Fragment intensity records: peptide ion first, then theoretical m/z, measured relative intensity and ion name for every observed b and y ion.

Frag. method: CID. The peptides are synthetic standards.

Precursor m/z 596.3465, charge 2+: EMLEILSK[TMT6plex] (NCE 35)
#1 463.308 : 100 (y(2))
#2 576.392 : 85 (y(3))
#3 376.276 : 82 (y(1))
#4 729.385 : 51 (b(6))
#5 816.417 : 35 (b(7))
#6 689.476 : 33 (y(4))
#7 616.301 : 30 (b(5))
#8 503.217 : 20 (b(4))
#9 818.518 : 13 (y(5))
#10 466.305 : 10 (y(6)^2+)
#11 531.825 : 7 (y(7)^2+)
#12 374.174 : 6 (b(3))
#13 261.090 : 4 (b(2))
#14 931.603 : 4 (y(6))
#15 345.242 : 2 (y(4)^2+)
#16 1062.643 : 2 (y(7))
#17 409.763 : 1 (y(5)^2+)

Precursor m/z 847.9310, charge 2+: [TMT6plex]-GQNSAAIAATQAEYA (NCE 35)
#1 758.399 : 100 (b(6))
#2 687.362 : 92 (b(5))
#3 1013.558 : 43 (b(9))
#4 871.484 : 38 (b(7))
#5 824.378 : 32 (y(8))
#6 942.521 : 25 (b(8))
#7 682.304 : 21 (y(6))
#8 753.341 : 14 (y(7))
#9 1114.605 : 13 (b(10))
#10 1242.664 : 10 (b(11))
#11 529.293 : 6 (b(3))
#12 616.325 : 6 (b(4))
#13 937.463 : 6 (y(9))
#14 1313.701 : 6 (b(12))
#15 581.257 : 5 (y(5))
#16 453.198 : 3 (y(4))
#17 382.161 : 2 (y(3))
#18 415.250 : 2 (b(2))
#19 1008.500 : 2 (y(10))
#20 1442.744 : 2 (b(13))

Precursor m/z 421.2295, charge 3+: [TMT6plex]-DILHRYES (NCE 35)
#1 578.819 : 100 (b(7)^2+)
#2 346.162 : 92 (y(5)^2+)
#3 458.281 : 84 (b(2))
#4 459.246 : 68 (y(7)^2+)
#5 571.365 : 58 (b(3))
#6 691.316 : 58 (y(5))
#7 345.197 : 54 (b(1))
#8 554.257 : 46 (y(4))
#9 432.766 : 26 (b(5)^2+)
#10 354.716 : 18 (b(4)^2+)
#11 514.298 : 16 (b(6)^2+)
#12 402.704 : 12 (y(6)^2+)
#13 398.156 : 6 (y(3))
#14 804.400 : 2 (y(6))

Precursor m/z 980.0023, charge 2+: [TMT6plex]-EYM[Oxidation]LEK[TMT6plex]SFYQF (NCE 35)
#1 897.463 : 100 (b(10)^2+)
#2 833.434 : 54 (b(9)^2+)
#3 1048.567 : 26 (y(6))
#4 751.902 : 23 (b(8)^2+)
#5 911.438 : 15 (b(5))
#6 719.368 : 13 (y(9)^2+)
#7 1290.693 : 10 (y(8))
#8 359.213 : 9 (b(1))
#9 669.312 : 9 (b(3))
#10 678.368 : 9 (b(7)^2+)
#11 1177.609 : 9 (y(7))
#12 522.276 : 8 (b(2))
#13 634.852 : 7 (b(6)^2+)
#14 1600.792 : 6 (y(10))
#15 782.396 : 5 (b(4))
#16 1268.696 : 5 (b(6))
#17 1665.860 : 5 (b(9))
#18 457.208 : 3 (y(3))
#19 800.900 : 3 (y(10)^2+)
#20 1437.729 : 3 (y(9))
#21 589.308 : 2 (y(7)^2+)
#22 604.277 : 2 (y(4))
#23 645.850 : 2 (y(8)^2+)
#24 691.309 : 2 (y(5))
#25 1355.728 : 2 (b(7))
#26 1502.797 : 2 (b(8))
#27 294.145 : 1 (y(2))